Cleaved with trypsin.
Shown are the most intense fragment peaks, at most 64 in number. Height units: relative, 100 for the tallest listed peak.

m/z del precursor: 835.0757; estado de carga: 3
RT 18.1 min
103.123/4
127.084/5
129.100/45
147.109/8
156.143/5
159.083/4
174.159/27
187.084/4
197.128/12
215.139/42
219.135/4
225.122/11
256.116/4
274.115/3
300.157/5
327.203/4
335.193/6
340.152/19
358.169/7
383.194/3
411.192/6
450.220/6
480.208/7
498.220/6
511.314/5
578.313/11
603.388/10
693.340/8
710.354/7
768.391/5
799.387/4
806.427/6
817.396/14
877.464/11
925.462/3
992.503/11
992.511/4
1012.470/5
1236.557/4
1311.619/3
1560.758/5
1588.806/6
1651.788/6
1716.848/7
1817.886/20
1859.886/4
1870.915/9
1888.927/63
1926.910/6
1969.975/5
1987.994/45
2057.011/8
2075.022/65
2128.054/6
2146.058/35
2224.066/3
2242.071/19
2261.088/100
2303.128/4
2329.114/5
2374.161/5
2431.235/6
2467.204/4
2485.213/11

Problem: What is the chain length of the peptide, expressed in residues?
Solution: The peptide has 24 residues.

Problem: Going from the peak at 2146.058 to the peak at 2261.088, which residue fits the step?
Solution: The gap is 115.030, which matches aspartate (D), residue mass 115.027.

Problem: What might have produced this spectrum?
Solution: EIDASVATRPAGVDEDALDKDSTK
Est. probability: 99%

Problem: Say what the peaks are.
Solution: 215.139: a2, 225.122: b2-H2O, 300.157: int. IDA, 335.193: y3, 340.152: b3-H2O, 411.192: b4-H2O, 450.220: y4, 498.220: b5-H2O, 578.313: y5, 693.340: y6, 806.427: y7, 877.464: y8, 1236.557: y11, 1560.758: y15, 1716.848: y16, 1817.886: y17, 1870.915: y18-H2O, 1888.927: y18, 1969.975: y19-H2O, 1987.994: y19, 2057.011: y20-H2O, 2075.022: y20, 2128.054: y21-H2O, 2146.058: y21, 2261.088: y22, 2374.161: y23

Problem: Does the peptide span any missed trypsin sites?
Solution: 1, located after K20.

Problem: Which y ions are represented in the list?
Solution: y3, y4, y5, y6, y7, y8, y11, y15, y16, y17, y18, y19, y20, y21, y22 and y23.